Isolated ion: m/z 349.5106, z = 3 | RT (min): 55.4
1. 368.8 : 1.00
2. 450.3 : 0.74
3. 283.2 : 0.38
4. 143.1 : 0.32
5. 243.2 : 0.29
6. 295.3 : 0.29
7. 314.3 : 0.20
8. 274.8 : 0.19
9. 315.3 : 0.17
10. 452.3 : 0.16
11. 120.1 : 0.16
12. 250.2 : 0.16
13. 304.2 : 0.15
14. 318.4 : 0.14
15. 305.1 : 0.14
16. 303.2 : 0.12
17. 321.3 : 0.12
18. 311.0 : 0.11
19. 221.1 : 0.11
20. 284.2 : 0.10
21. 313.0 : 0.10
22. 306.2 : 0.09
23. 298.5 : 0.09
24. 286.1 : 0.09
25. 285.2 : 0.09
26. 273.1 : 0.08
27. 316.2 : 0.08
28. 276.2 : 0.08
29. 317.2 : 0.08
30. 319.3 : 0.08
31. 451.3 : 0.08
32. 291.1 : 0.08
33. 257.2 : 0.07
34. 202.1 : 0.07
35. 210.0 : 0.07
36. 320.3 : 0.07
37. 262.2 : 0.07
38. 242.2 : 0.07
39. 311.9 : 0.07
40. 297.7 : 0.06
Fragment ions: y5++ at 274.8 | y6++ at 318.4 | y7++ at 368.8 | b2 at 143.1 | b6++ at 250.2
Peptide candidates:
  AAPATSEGQSK (0.45)
  GFGFVSFER via the M+1 peak (0.05)
Different peptides fit this precursor.
Observed mass: 1045.510 Da

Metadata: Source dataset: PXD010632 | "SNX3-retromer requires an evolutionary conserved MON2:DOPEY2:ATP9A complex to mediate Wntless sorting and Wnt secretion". This sample is of Homo sapiens origin. The sample: strain: RPE-1; material: cell lysate; extract: GFP nanotrap immunoprecipitation; silac channels: GFP (light), GFP-SNX3 (medium), GFP-SNX12 (heavy). The digest was prepared with trypsin. Spectra were recorded on LTQ Orbitrap Velos using CID fragmentation. The fragment scans are low resolution (about ±0.5 m/z).